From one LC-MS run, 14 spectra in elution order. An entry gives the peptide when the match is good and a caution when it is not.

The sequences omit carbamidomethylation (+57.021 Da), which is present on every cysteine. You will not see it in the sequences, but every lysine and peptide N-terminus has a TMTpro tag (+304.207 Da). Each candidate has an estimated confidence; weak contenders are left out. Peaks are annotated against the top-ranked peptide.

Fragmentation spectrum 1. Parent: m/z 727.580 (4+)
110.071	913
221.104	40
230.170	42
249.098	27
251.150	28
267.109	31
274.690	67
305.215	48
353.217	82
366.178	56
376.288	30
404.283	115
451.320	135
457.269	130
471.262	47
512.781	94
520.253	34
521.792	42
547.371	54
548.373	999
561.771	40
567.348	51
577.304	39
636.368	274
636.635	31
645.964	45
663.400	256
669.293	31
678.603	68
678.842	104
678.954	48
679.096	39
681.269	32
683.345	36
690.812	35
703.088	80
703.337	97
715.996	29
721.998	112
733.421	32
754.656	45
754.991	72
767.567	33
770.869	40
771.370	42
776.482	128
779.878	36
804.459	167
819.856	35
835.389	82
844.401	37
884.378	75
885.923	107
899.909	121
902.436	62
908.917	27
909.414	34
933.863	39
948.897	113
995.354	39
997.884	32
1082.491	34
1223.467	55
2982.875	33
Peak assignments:
immonium H 110.071
int. EH-18 249.098
int. HL 251.150
int. EH 267.109
y2^2+ 274.690
tag ion 305.215
int. HLD 366.178
a1 376.288
b1 404.283
y1 451.320
y5^2+ 457.269
b6-98^2+ 471.262
b6^2+ 520.253
y6^2+ 521.792
y2 548.373
b7-98^2+ 561.771
b2 567.348
b3-98 636.368
y3 663.400
y13^3+ 669.293
b9-98^2+ 690.812
prec-98^4+ 703.088
prec-98^4+ iso1 703.337
b4-98 733.421
y10-18^2+ 770.869
y10-17^2+ 771.370
y4 776.482
y10^2+ 779.878
b5-98 804.459
b11-98^2+ 819.856
y11-18^2+ 835.389
y11^2+ 844.401
b12-98^2+ 884.378
y12-98^2+ 885.923
b5 902.436
b13-98^2+ 948.897
b13^2+ 997.884
Possible sequences:
- VYS[+79.9663]PAHT[+79.9663]EEEEEEHLDPK (firm, 99%)
PTMs: phosphorylation on S3 and phosphorylation on T7
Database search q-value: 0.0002

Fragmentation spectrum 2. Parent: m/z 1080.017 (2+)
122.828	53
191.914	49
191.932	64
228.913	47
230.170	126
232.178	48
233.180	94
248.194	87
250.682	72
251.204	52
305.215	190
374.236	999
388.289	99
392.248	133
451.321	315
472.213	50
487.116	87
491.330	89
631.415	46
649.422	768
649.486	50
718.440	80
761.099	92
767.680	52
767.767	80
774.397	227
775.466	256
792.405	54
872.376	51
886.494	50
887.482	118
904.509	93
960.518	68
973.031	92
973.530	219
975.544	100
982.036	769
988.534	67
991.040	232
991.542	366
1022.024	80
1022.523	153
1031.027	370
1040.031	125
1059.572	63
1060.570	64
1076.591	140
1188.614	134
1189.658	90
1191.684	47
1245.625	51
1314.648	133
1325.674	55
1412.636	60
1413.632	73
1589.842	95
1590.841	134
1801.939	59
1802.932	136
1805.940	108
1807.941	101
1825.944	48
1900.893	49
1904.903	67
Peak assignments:
tag ion 305.215
y1 451.321
b1 472.213
y3-18 631.415
y3 649.422
y4-98 718.440
b5-98 774.397
y5-98 775.466
b5 872.376
b6-98 887.482
y6-98 904.509
y7-98 975.544
b7-98 988.534
prec-98^2+ 1031.027
b8-98 1059.572
b8-98 iso1 1060.570
y8-98 1076.591
b9-98 1188.614
y9-98 1189.658
b10-98 1245.625
b11-98 1412.636
b11-98 iso1 1413.632
y13-98 1589.842
y13-98 iso1 1590.841
Possible sequences:
- S[+79.9663]PSTDITAEGS[+79.9663]PTK (firm, 98%)
PTMs: phosphorylation on S1 and phosphorylation on S11

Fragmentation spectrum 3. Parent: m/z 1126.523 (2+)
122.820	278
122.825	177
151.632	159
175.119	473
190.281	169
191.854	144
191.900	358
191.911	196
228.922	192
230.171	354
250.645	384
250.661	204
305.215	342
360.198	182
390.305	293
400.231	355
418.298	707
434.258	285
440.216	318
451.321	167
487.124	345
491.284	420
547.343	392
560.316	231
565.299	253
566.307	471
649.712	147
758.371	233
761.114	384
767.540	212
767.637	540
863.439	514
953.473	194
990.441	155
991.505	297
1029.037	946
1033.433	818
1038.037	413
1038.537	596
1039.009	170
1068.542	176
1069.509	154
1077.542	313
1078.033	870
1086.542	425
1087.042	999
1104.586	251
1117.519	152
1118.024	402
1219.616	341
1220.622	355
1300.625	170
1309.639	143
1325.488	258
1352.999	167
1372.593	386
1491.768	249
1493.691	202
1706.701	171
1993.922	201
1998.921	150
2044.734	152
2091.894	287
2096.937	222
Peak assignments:
y1 175.119
tag ion 305.215
y4 360.198
a1 390.305
b1 418.298
b2 547.343
y6 560.316
b6 863.439
b7 991.505
y9 1033.433
prec-98^2+ 1077.542
b8 1104.586
prec-18^2+ 1117.519
prec-17^2+ 1118.024
b9 1219.616
b9 iso1 1220.622
y12-17 1372.593
Possible sequences:
- IEGSGDQIDTY[+79.9663]ELSGGAR (good, 90%)
- IEGSGDQIDT[+79.9663]YELSGGAR (speculative, 5%)
The doubt is over which residue is modified.
PTMs: phosphorylation on Y11

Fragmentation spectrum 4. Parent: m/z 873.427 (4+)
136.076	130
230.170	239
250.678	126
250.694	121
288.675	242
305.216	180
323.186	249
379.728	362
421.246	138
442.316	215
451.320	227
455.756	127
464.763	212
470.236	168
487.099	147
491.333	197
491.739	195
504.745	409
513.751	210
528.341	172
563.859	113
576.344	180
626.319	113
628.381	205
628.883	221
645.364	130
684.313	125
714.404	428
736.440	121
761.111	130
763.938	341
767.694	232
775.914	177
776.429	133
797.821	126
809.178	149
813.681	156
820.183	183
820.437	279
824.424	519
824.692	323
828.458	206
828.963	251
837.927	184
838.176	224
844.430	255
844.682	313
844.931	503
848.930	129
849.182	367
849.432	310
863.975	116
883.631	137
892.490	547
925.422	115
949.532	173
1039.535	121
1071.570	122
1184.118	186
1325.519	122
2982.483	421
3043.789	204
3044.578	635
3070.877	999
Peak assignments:
b2^2+ 288.675
tag ion 305.216
b3-98^2+ 323.186
b4-98^2+ 379.728
y2^2+ 442.316
y1 451.320
b5-98^2+ 470.236
b6-98^2+ 513.751
y4^2+ 528.341
y5^2+ 563.859
b2 576.344
y6^2+ 628.381
y6^2+ iso1 628.883
b3-98 645.364
b9-98^2+ 684.313
y8^2+ 714.404
y9^2+ 763.938
b10^2+ 797.821
y10^2+ 828.458
y10^2+ iso1 828.963
prec-98^4+ 848.930
prec-98^4+ iso1 849.182
prec-98^4+ iso2 849.432
y11^2+ 863.975
y2 883.631
y12^2+ 892.490
y17^2+ 1184.118
Possible sequences:
- RDS[+79.9663]LT[+79.9663]SPEDELGAEVGDEAGDKK (tentative, 60%)
- RDS[+79.9663]LTS[+79.9663]PEDELGAEVGDEAGDKK (tentative, 40%)
The doubt is over which residue is modified.

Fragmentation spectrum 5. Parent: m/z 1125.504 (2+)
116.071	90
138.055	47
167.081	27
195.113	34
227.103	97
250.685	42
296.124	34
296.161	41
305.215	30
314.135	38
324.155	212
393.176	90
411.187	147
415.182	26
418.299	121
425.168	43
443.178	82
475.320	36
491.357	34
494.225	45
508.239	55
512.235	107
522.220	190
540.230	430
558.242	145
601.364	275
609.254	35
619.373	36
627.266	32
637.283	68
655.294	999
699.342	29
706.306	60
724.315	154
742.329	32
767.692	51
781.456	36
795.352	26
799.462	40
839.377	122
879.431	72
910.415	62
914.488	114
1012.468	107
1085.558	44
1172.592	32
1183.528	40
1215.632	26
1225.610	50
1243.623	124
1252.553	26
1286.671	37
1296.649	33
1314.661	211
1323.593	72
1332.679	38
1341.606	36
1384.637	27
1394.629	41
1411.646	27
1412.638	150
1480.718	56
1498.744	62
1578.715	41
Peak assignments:
y1 116.071
int. PP 195.113
y2-18 227.103
tag ion 305.215
y3-18 314.135
int. PPE 324.155
int. SPPE 411.187
b1 418.299
y4-18 443.178
b2 475.320
int. PSPPE 508.239
y5-18 540.230
y5 558.242
b4-98 601.364
y6-18 637.283
y6 655.294
b4 699.342
y7-18 724.315
y7 742.329
b6-98 799.462
y8 839.377
b6-18 879.431
y9 910.415
b10-17 1252.553
b11-17 1323.593
b12-17 1394.629
b12 1411.646
b14-17 1578.715
Possible sequences:
- LGGS[+79.9663]PTNGNSAAPSPPESEP (fair, 65%)
- LGGSPTNGNS[+79.9663]AAPSPPESEP (speculative, 25%)
- something unlisted (speculative, 10%)
The doubt is over which residue is modified.

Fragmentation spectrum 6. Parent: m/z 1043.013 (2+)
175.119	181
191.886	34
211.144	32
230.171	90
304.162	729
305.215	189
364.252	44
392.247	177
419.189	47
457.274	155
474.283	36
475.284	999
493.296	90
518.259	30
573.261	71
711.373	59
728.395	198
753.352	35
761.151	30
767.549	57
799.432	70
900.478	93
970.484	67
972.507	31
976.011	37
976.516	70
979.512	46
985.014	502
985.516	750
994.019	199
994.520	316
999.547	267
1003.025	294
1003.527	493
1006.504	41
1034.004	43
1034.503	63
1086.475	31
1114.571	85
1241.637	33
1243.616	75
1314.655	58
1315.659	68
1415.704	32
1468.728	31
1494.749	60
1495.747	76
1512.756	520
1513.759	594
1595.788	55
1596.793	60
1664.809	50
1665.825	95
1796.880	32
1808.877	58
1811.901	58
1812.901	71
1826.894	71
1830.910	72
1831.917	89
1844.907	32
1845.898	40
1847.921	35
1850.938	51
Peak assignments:
y1 175.119
int. PL 211.144
y2 304.162
tag ion 305.215
a1 364.252
b1 392.247
y3 419.189
b2-98 475.284
y4 518.259
b2 573.261
y6-17 711.373
y6 728.395
b4-18 753.352
y7 799.432
y8 900.478
prec-98^2+ 994.019
prec-98^2+ iso1 994.520
y9 999.547
prec-18^2+ 1034.004
prec-17^2+ 1034.503
b7 1086.475
y10 1114.571
y11 1243.616
y12 1314.655
y12 iso1 1315.659
y13 1415.704
y14-18 1494.749
y14-18 iso1 1495.747
y14 1512.756
y14 iso1 1513.759
y15-98 1595.788
y15-98 iso1 1596.793
Possible sequences:
- ST[+79.9663]PTAEDVTAPLVDER (firm, 99%)
PTMs: phosphorylation on T2

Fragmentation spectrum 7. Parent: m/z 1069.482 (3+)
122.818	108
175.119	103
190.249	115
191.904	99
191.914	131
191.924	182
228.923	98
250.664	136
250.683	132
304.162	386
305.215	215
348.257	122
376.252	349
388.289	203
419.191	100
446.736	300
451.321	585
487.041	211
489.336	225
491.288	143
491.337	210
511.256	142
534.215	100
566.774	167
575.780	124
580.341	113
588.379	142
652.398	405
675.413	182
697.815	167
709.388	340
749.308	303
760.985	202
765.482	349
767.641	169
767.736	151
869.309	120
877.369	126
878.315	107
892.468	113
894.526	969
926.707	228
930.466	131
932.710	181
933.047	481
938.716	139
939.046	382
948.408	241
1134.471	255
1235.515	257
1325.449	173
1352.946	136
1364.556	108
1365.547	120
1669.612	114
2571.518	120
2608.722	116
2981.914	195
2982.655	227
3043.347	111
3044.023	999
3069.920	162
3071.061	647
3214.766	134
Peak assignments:
y1 175.119
y2 304.162
tag ion 305.215
a1 348.257
b1 376.252
y3 419.191
b2 489.336
y4 534.215
b3 652.398
y6 749.308
b4 765.482
y7 877.369
b5 894.526
y8 948.408
y10 1134.471
y11 1235.515
y12 1364.556
Possible sequences:
- ALYLEPS[+79.9663]DGVSPTQETGEAQSQDDER (tentative, 55%)
- ALYLEPSDGVS[+79.9663]PTQETGEAQSQDDER (tentative, 40%)
The doubt is over which residue is modified.

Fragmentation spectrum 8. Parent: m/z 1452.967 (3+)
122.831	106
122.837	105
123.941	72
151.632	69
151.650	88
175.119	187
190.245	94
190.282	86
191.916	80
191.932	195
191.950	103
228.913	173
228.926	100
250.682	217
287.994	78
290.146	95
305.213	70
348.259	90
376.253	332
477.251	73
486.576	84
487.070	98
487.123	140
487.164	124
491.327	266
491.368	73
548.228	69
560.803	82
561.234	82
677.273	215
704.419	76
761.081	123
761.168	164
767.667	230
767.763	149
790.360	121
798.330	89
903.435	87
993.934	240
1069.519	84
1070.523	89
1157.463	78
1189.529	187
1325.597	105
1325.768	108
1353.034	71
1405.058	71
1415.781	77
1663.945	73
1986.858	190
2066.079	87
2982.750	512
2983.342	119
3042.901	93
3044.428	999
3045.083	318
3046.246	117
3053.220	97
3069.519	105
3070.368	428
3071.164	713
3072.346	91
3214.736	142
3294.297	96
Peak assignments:
y1 175.119
y2 290.146
tag ion 305.213
a1 348.259
b1 376.253
y4 548.228
int. PDSNF 561.234
y5 677.273
y6 790.360
y7 903.435
y18^2+ 993.934
y10 1189.529
y18 1986.858
b28-98 3070.368
Possible sequences:
- APSEGEET[+79.9663]PAESPDSNFAGLPAGEQDAEGNDIIEEEDR (tentative, 40%)
- APSEGEETPAES[+79.9663]PDSNFAGLPAGEQDAEGNDIIEEEDR (speculative, 15%)
- something unlisted (tentative, 45%)
The doubt is over which residue is modified.

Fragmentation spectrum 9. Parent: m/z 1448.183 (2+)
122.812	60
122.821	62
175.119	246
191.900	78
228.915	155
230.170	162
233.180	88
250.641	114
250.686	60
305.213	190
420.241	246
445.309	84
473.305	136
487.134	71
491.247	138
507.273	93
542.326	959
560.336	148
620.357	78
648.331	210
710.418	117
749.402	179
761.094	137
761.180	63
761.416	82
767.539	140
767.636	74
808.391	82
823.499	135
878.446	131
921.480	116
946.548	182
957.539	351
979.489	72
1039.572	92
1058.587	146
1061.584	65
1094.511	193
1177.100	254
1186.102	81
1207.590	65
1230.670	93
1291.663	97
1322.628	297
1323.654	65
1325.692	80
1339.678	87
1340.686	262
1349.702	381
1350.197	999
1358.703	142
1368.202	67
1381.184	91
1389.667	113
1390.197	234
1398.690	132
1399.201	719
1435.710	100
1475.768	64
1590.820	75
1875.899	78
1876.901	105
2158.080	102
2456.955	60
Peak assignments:
tag ion 305.213
b1 420.241
b2 507.273
b3 620.357
b4 749.402
b5 878.446
y6-98 946.548
b6 979.489
y7-98 1061.584
b7 1094.511
b16-98^2+ 1177.100
b8 1207.590
y9-98 1291.663
b9 1322.628
b19-98^2+ 1339.678
prec-98^2+ 1399.201
b10 1435.710
y12-98 1590.820
Possible sequences:
- DSLEETDIDIATEDKS[+79.9663]PIDT (good, 90%)
PTMs: phosphorylation on S16

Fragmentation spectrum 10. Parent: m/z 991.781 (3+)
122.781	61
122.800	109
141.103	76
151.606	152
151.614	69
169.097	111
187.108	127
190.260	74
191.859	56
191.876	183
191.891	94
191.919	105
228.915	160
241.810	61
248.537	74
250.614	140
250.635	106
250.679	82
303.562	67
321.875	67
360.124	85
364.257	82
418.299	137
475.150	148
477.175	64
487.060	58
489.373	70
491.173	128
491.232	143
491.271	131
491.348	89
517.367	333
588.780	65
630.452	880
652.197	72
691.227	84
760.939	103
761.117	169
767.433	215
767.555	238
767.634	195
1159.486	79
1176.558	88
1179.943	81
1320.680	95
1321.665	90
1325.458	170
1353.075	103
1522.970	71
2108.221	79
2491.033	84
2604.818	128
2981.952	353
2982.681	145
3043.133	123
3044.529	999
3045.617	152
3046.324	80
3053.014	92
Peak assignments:
y2-18 169.097
y2 187.108
int. PM[+15.9949]D 360.124
b1 418.299
int. PM[+15.9949]DD 475.150
a2 489.373
y4 491.173
b2 517.367
b3 630.452
int. PM[+15.9949]DDSE 691.227
b9 1320.680
Possible sequences:
- LVLPM[+15.9949]DDSEPALNSLDDT[+79.9663]RHS[+79.9663]PA (tentative, 55%)
- LVLPM[+15.9949]DDSEPALNS[+79.9663]LDDTRHS[+79.9663]PA (speculative, 25%)
- something unlisted (speculative, 20%)
The doubt is over which residue is modified.

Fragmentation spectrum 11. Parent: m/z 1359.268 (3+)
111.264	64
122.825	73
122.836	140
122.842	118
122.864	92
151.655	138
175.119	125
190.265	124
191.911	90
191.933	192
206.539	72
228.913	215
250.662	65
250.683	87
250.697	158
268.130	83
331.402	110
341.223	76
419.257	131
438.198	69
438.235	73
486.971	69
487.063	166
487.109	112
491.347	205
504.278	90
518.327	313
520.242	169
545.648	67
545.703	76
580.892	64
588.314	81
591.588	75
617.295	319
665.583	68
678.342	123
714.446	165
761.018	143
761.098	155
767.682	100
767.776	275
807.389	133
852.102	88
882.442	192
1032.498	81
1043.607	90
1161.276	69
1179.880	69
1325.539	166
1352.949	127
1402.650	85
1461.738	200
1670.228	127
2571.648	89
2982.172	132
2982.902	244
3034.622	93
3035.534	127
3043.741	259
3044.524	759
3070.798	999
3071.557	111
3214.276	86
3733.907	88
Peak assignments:
y1 175.119
b1 419.257
y4 504.278
b2 518.327
y6 678.342
b4 714.446
y7 807.389
y10-98 1032.498
b7 1043.607
b11 1461.738
Possible sequences:
- NVPVSLEDSSEPTSSTVTDVETAS[+79.9663]EGS[+79.9663]VESSSEIR (speculative, 25%)
- NVPVSLEDSSEPTSSTVTDVET[+79.9663]ASEGS[+79.9663]VESSSEIR (speculative, 15%)
- NVPVSLEDSSEPTS[+79.9663]STVTDVETASEGS[+79.9663]VESSSEIR (speculative, 10%)
- NVPVSLEDSSEPTSS[+79.9663]TVTDVETASEGS[+79.9663]VESSSEIR (speculative, 10%)
- something unlisted (tentative, 40%)
The doubt is over which residue is modified.

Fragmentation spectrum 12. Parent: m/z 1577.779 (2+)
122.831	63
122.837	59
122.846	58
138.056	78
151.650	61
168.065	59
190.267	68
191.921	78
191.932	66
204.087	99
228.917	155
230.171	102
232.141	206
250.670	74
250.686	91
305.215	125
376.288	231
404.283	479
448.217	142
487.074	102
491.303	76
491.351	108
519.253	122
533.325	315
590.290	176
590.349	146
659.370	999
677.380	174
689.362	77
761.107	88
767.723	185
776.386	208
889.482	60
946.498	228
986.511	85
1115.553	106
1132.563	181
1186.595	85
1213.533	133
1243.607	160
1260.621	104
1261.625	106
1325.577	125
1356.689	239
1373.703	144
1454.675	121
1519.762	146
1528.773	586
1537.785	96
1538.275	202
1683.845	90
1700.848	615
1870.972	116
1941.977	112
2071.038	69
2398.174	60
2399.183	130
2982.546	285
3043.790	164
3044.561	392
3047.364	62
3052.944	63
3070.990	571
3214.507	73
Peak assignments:
y2 232.141
tag ion 305.215
a1 376.288
b1 404.283
y4 448.217
y5 519.253
b2 533.325
y6 590.290
b3 590.349
b4-98 659.370
y7 689.362
y8 776.386
y9 889.482
y10 946.498
b7-98 986.511
b8-98 1115.553
y12 1132.563
b9-98 1186.595
b8 1213.533
b10-98 1243.607
y13 1260.621
y13 iso1 1261.625
b11-98 1356.689
y14 1373.703
b11 1454.675
prec-98^2+ 1528.773
b14-98 1683.845
y17 1700.848
y20 1941.977
y21 2071.038
y24 2398.174
y24 iso1 2399.183
Possible sequences:
- VEGS[+79.9663]PTEEAGLPTELQGEGLSVAASEGR (fair, 80%)
- VEGSPT[+79.9663]EEAGLPTELQGEGLSVAASEGR (speculative, 10%)
The doubt is over which residue is modified.

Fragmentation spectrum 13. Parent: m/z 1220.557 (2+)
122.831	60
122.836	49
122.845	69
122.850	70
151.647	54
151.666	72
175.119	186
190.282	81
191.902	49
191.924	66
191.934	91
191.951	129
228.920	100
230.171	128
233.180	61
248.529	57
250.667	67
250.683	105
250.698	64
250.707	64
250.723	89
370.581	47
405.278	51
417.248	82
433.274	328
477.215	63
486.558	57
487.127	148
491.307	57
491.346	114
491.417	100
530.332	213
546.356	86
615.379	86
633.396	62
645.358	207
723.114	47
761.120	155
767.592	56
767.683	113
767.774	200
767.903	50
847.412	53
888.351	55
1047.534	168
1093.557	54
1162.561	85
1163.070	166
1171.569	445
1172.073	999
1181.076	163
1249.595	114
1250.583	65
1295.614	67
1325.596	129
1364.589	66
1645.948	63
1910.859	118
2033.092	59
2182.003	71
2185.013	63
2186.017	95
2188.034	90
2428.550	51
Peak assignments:
y1 175.119
a1 405.278
y3 417.248
b1 433.274
y4 530.332
b2 546.356
b3-18 615.379
b3 633.396
y5 645.358
y7 847.412
y9 1047.534
b7-98 1093.557
y10 1162.561
prec-98^2+ 1171.569
prec-98^2+ iso1 1172.073
y11 1249.595
b9-98 1295.614
Possible sequences:
- QLSFS[+79.9663]EDSDLSSDDILER (fair, 70%)
- QLS[+79.9663]FSEDSDLSSDDILER (speculative, 30%)
The doubt is over which residue is modified.

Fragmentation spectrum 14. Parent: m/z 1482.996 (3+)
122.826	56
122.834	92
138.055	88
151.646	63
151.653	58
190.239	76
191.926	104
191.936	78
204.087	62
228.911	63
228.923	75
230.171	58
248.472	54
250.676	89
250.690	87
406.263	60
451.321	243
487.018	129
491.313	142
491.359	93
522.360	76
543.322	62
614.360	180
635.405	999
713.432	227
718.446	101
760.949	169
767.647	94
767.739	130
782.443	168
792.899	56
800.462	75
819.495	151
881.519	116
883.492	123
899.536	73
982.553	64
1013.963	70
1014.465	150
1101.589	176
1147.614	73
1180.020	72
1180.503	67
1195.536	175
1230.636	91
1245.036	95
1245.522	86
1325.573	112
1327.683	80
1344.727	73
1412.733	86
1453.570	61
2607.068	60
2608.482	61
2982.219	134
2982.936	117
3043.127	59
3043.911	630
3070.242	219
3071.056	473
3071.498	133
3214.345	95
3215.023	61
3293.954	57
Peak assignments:
b1 406.263
y1 451.321
b2 543.322
b3 614.360
y3 635.405
b4 713.432
y4-64 718.446
y4 782.443
b13-98^2+ 792.899
b5 800.462
y5-64 819.495
b6-18 881.519
y5 883.492
b6 899.536
y6-64 982.553
b8 1101.589
y7 1147.614
b19-98^2+ 1180.020
b9 1230.636
y9-64 1327.683
b11-98 1412.733
Possible sequences:
- THAVSVSDEIS[+79.9663]GDET[+79.9663]DDYAEIIDEEDTYTM[+15.9949]PSK (tentative, 50%)
- THAVSVSDEIS[+79.9663]GDETDDY[+79.9663]AEIIDEEDTYTM[+15.9949]PSK (speculative, 30%)
- something unlisted (speculative, 20%)
The doubt is over which residue is modified.

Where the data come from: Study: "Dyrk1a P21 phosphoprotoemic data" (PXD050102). Sample from Mus musculus. Proteolytic enzyme: trypsin. Mass spectrometer: Orbitrap Fusion. Fragmentation method: HCD.